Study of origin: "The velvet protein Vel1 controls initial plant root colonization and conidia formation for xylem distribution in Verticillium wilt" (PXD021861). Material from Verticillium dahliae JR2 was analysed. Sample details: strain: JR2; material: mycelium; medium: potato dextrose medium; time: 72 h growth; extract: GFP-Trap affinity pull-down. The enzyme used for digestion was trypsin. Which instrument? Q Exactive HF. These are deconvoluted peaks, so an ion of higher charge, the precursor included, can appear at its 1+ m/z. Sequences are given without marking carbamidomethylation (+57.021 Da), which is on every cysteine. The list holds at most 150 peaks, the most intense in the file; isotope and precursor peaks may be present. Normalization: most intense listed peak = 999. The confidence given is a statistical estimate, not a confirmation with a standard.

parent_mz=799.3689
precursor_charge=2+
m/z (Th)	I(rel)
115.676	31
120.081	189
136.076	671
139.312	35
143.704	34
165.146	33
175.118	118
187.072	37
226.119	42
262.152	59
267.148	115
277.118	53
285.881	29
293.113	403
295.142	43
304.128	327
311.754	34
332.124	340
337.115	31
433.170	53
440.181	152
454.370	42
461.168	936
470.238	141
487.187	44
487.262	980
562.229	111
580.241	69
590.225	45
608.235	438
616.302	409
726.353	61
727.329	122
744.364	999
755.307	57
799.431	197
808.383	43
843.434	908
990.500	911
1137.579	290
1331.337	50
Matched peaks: 175.118 [y1 +R], 262.152 [y2 +S], 487.262 [y4 +PQ], 616.302 [y5 +E], 744.364 [y6 +Q], 843.434 [y7 +V], 990.500 [y8 +F], 1137.579 [y9 +F], 332.124 [b3 +(-17.03)-QGY], 461.168 [b4 +E], 608.235 [b5 +F], 755.307 [b6 +F], 470.238 [y4-NH3], 726.353 [y6-H2O], 590.225 [b5-H2O], 304.128 [a3], 433.170 [a4], 580.241 [a5], 226.119 [int. PQ], 267.148 [int. FF-CO], 277.118 [int. EF], 293.113 [int. YE], 295.142 [int. FF], 440.181 [int. YEF], 120.081 [imm. F], 136.076 [imm. Y]
Peptide: (-17.03)-QGYEFFVQEPQSR [firm]
Mods: cyclisation to pyroglutamate on the N-terminus
Chemical formula: C73H100N18O23
Theoretical neutral mass: 1596.7209 Da
Precursor mass error: +1.5 ppm
Intensity explained: 91%
Protein: NADH dehydrogenase [ubiquinone] iron-sulfur protein 4, mitochondrial (BJF96_g9080, A0A2J8BS60)
Position in protein: 163-175
Residues the ladder does not order: Q1-Y3, P10-Q11